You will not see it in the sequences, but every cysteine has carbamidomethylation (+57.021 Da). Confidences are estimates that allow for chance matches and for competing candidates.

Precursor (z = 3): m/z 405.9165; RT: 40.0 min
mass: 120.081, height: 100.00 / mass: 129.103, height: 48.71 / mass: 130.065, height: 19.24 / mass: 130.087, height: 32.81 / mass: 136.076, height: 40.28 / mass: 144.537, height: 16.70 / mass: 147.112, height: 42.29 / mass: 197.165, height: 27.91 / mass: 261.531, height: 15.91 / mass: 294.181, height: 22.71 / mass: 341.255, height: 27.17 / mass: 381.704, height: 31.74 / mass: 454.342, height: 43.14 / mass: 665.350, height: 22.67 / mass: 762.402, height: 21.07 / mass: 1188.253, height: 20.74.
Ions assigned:
- imm. F, 120.081
- y1-H2O, 129.103
- y1-NH3, 130.087
- y1, 147.112
- y2, 294.181
- b3, 341.255
- y6++, 381.704
- b4, 454.342
- y5, 665.350
- y6, 762.402
Possible sequences:
1. KVLLPEELFK (high, 99%)
Mods: none; Theoretical neutral mass: 1214.7275 Da; Precursor error: +0.2 ppm; Bond coverage: 5 of 9; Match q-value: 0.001; Taxon: Olea europaea; Observed mass: 1214.728 Da; Specificity: one end was not made by the enzyme; Residues the ladder does not order: K1-L3, E6-L8

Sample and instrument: Source species: Olea europaea subsp. europaea. The study develops a workflow to analyse proteins and metabolites secreted by olive embryogenic cultures into their liquid conditioned medium, to explore factors affecting somatic embryogenesis competence. Secreted proteins were concentrated by lyophilization, precipitated, and identified by LC-MS/MS, while metabolites were profiled by NMR against fresh control medium. Experimental condition: strain: cultivar Galega vulgar, embryogenic line; material: conditioned culture medium (secretome). Proteolysis was carried out with trypsin. Measured on Orbitrap Exploris 240.